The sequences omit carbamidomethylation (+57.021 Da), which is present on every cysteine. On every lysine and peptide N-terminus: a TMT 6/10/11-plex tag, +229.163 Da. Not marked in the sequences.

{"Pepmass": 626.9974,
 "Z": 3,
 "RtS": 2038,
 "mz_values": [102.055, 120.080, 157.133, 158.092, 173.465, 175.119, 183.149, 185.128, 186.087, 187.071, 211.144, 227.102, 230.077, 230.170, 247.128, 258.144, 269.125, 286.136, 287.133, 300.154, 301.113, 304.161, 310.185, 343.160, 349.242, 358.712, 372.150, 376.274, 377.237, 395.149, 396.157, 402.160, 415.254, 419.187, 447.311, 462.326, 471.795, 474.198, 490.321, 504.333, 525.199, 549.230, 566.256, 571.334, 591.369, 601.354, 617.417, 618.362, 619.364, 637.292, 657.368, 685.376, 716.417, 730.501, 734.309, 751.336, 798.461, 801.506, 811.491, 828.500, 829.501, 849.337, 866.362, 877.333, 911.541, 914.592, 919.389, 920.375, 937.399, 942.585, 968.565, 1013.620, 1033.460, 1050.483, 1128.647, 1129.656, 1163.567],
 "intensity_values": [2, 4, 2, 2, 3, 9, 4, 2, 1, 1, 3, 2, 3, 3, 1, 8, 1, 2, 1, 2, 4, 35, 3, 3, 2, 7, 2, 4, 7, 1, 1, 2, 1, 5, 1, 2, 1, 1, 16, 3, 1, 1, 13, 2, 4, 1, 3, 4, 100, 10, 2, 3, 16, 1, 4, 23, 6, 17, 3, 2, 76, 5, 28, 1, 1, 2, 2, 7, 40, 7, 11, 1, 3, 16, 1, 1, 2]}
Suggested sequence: FLEPLLADNAFDER
Conf.: 99%
PTMs: only the fixed ones; Molecular formula: C83[13C]4H132N19[15N]O26; Calculated monoisotopic mass: 1877.9726 Da; Explained intensity: 86%; Cleavages seen: 13 of 13; Protein: Acid phosphatase-like protein (CTHT_0001990, G0RZ77); Taxon: Chaetomium thermophilum
What each peak is: 102.055 (immonium E) | 120.080 (immonium F) | 157.133 (int LA-CO) | 158.092 (y1-NH3) | 175.119 (y1) | 183.149 (int PL-CO) | 185.128 (int LA) | 186.087 (int NA) | 187.071 (int AD) | 211.144 (int PL) | 227.102 (int EP) | 230.077 (int DN) | 230.170 (intact tag) | 287.133 (y2-NH3) | 300.154 (int LAD) | 301.113 (int ADN) | 304.161 (y2) | 349.242 (a1) | 372.150 (int ADNA) | 377.237 (b1) | 402.160 (y3-NH3) | 419.187 (y3) | 462.326 (a2) | 490.321 (b2) | 549.230 (y4-NH3) | 566.256 (y4) | 591.369 (a3) | 601.354 (b3-H2O) | 619.364 (b3) | 637.292 (y5) | 716.417 (b4) | 734.309 (y6-NH3) | 751.336 (y6) | 801.506 (a5) | 811.491 (b5-H2O) | 829.501 (b5) | 849.337 (y7-NH3) | 866.362 (y7) | 914.592 (a6) | 919.389 (y8-H2O) | 920.375 (y8-NH3) | 937.399 (y8) | 942.585 (b6) | 1013.620 (b7) | 1033.460 (y9-NH3) | 1050.483 (y9) | 1128.647 (b8) | 1129.656 (b8 iso1) | 1163.567 (y10)

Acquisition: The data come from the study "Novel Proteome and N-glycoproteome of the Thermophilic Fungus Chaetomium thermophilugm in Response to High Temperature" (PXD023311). Source species: Thermochaetoides thermophila. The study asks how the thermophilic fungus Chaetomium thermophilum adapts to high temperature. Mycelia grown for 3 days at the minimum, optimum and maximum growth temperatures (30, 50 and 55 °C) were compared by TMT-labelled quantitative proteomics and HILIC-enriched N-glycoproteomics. Recorded for this sample: strain: CGMCC 3.17990; material: mycelium; medium: CCM medium; time: 3 days growth; temperature: 30, 50 and 55 °C mixed in one TMT set; fraction: 11. Digestion protease: trypsin. How were the spectra acquired? On Q Exactive Plus, using HCD.